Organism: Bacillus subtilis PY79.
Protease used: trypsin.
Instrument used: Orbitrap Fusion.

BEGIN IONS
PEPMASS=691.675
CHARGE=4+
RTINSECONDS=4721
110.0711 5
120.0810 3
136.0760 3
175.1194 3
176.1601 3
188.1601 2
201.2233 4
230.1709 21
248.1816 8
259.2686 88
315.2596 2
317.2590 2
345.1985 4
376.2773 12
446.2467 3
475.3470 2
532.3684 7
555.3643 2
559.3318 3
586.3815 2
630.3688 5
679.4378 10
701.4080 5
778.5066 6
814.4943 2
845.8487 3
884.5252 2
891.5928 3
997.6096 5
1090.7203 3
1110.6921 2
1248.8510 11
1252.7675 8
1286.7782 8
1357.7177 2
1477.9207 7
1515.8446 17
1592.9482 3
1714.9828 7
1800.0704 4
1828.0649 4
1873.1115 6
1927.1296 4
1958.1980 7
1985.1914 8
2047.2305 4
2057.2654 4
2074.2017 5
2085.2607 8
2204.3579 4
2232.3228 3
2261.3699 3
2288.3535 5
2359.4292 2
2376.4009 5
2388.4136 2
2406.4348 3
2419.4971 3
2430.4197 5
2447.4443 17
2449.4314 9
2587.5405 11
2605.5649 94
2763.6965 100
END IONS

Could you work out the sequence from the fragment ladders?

Taking the precursor at m/z 691.675 with its charge of 4+, we get a neutral mass of 2762.671 Da.

y ladder from the C-terminus, baseline water + proton = 19.018:
y1 376.2773: +357.2595 = K(+229.16)
y2 475.3470: +99.0697 = V
y3 532.3684: +57.0214 = G
y4 679.4378: +147.0694 = F
y5 778.5066: +99.0688 = V
y6 891.5928: +113.0862 = L/I
y7 1248.8510: +357.2582 = K(+229.16)
y9 1477.9207: +229.0697 = perhaps D + N (order unknown)
y10 1592.9482: +115.0275 = D
y(n) 2419.4971: +826.5489 = a gap, not read here
From the end of the y ladder to the whole peptide (MH+): 344.18 = D with the terminal +229.16

With a proton (1.007) as the starting point, the b ladder from the N-terminus reads:
b1 345.1985: +344.1912 = D with the terminal +229.16
b2 446.2467: +101.0482 = T
b3 559.3318: +113.0851 = L/I
b4 630.3688: +71.0370 = A
b5 701.4080: +71.0392 = A
b6 814.4943: +113.0863 = L/I
b8 1286.7782: +472.2839 = perhaps D + K(+229.16) (order unknown)
b10 1515.8446: +229.0664 = perhaps D + N (order unknown)
b11 1873.1115: +357.2669 = K(+229.16)
b13 2085.2607: +212.1492 = perhaps L/I + V (order unknown)
b14 2232.3228: +147.0621 = F
b(n) 2388.4136: +156.0908 = perhaps R, or G + V (order unknown)
Step from the last b ion to MH+ less water: 357.25 = K(+229.16)

Across the two ladders, b 814.4943 to the complement of y 1592.9482: 357.24 = K(+229.16)

These steps get as far as [TMT6plex]-DTLAALK[TMT6plex]D<229.0664>K[TMT6plex]LVFGVK[TMT6plex], leaving the gaps open. I and L are not distinguished.

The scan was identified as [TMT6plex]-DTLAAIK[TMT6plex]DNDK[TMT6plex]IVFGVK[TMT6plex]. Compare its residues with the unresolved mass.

229.0664 = ND (calculated 229.070)
Calculated mass 2762.672 Da; observed 2762.671 Da.

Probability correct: 0.99
Fragment assignments: 376.2773 [y1] | 475.3470 [y2] | 532.3684 [y3] | 679.4378 [y4] | 778.5066 [y5] | 891.5928 [y6] | 1248.8510 [y7] | 1477.9207 [y9] | 1592.9482 [y10] | 2419.4971 [y16] | 345.1985 [b1] | 446.2467 [b2] | 559.3318 [b3] | 630.3688 [b4] | 701.4080 [b5] | 814.4943 [b6] | 586.3815 [b7(2+)] | 1286.7782 [b8] | 1515.8446 [b10] | 1873.1115 [b11] | 2085.2607 [b13] | 2232.3228 [b14] | 2388.4136 [b16] | 2057.2654 [a13] | 2763.6965 [prec] | 120.0810 [imm F] | 230.1709 [tag ion]